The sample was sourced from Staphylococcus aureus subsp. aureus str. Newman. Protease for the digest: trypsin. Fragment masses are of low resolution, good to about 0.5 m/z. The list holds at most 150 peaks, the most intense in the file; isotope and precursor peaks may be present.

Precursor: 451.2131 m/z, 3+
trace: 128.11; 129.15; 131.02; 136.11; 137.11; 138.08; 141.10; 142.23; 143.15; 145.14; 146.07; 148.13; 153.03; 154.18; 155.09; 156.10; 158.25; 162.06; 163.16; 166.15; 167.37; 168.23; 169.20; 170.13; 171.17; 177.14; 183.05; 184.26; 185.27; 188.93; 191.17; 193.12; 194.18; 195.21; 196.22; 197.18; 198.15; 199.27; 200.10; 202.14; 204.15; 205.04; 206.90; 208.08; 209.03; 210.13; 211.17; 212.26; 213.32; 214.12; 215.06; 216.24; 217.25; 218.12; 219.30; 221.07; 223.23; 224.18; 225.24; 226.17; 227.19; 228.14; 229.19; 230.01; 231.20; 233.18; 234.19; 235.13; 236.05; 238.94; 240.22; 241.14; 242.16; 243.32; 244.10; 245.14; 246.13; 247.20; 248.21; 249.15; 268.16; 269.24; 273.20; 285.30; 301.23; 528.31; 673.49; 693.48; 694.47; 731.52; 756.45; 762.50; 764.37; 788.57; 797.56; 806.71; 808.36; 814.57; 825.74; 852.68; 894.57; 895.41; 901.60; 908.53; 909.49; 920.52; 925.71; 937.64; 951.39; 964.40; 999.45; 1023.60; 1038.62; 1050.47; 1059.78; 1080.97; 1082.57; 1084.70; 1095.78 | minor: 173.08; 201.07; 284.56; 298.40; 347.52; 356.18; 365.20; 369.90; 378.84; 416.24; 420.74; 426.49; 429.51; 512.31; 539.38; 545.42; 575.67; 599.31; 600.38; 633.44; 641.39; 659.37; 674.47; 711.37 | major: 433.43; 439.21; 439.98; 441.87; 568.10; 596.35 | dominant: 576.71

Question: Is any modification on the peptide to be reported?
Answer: Yes, modified as follows: a heavy SILAC label on K11.

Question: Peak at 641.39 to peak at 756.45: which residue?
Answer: Measured gap 115.06 versus residue mass 115.03: a match to aspartate (D).

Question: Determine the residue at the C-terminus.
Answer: Lysine, written K.

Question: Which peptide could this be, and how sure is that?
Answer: FHPDVDEEEVK(+8)
Est. probability: 0.98

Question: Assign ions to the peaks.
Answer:
155.09  y1+
512.31  y4+
641.39  y5+
756.45  y6+
378.84  y6++
285.30  b2+
596.35  b5+
711.37  b6+
356.18  b6++
420.74  b7++
599.31  b10++
137.11  y1-H2O+
369.90  y6-H2O++

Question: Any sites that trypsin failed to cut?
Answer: Missed sites: 0.

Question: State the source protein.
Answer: NAD-specific glutamate dehydrogenase (gluD, Q99VD0), residues 75 to 85.